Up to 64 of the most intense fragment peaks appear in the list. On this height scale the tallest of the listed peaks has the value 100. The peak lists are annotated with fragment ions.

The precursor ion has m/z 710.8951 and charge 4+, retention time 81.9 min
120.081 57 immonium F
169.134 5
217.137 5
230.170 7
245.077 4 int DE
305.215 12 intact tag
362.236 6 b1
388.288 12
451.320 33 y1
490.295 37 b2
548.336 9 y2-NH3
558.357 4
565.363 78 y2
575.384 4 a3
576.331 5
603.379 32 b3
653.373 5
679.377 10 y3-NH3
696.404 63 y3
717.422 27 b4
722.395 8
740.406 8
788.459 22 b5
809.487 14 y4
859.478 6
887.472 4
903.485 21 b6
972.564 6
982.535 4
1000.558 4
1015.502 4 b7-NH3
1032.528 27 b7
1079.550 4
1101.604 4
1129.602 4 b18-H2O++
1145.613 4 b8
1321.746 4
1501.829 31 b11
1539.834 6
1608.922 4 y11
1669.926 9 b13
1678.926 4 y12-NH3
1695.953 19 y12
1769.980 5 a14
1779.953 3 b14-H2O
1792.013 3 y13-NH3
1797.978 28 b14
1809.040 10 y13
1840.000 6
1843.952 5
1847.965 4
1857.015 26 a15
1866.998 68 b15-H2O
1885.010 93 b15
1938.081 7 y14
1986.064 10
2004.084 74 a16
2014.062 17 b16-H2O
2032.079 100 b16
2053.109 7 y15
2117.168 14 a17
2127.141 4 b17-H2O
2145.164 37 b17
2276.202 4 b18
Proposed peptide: [TMTpro]-GQLNADEISLRPAQSFLMNK[TMTpro]
Probability correct: 0.99
Mass error: +0.1 ppm | Matched intensity: 89% | Bonds covered: 17 of 19 | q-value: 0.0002 | Precursor neutral mass: 2839.551 Da | Residues whose order the peaks leave open: L10-R11, P12-A13

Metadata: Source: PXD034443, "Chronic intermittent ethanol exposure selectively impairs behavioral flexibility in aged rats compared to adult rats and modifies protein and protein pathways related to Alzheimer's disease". Origin (species): Rattus norvegicus. The sample: material: hippocampus; time: young adult (8 weeks old at start); tmt mix: ethanol gavage and water gavage rats; fraction: 10. Protease used: trypsin. Run on Q Exactive HF.